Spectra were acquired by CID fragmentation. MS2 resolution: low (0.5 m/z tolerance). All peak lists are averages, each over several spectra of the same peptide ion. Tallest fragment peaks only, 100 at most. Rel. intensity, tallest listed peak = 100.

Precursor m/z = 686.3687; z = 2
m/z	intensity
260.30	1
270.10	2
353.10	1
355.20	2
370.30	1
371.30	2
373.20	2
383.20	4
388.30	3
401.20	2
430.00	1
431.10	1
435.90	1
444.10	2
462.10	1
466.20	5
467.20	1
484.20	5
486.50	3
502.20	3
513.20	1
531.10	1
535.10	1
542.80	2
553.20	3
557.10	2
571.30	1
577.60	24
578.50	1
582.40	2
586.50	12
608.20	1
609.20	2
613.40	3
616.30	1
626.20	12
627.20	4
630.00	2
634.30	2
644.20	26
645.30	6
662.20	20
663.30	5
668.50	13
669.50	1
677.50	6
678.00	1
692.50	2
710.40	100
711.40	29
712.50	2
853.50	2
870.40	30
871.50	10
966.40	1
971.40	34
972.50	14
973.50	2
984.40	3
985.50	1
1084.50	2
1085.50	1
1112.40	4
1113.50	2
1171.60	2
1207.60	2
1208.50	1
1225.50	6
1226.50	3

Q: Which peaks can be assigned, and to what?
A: 710.40 [y6+]; 971.40 [y8+]; 870.40 [y7+]; 711.40 [y6+ M+1]; 644.20 [b6-H2O+]; 662.20 [b6+]; 972.50 [y8+ M+1]; 586.50 [y10++]; 871.50 [y7+ M+1]; 645.30 [b6-H2O+ M+1]; 1225.50 [b11+]; 677.50 [parent-H2O++]; 484.20 [b5-H2O+]; 663.30 [b6+ M+1]; 383.20 [b4-H2O+]; 1112.40 [b10+]; 613.40 [y5+]; 984.40 [b9+]; 502.20 [b5+]; 1226.50 [b11+ M+1]; 388.30 [y3+]; 634.30 [a6+]; 270.10 [b3-H2O+]; 1113.50 [b10+ M+1]; 985.50 [b9+ M+1]

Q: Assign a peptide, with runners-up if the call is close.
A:
1. LSSITC(cam)PPQQLK	near certain

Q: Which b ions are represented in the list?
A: b5, b6, b9, b10 and b11.

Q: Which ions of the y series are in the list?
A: y3, y5, y6, y7, y8 and y10.

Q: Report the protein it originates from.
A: Mucin-5B (MUC5B, Q98UI9), residues 1393 to 1404.

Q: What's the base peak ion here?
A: Identity of m/z 710.40: y6+ - the last 6 residues (PPQQLK), charge 1+.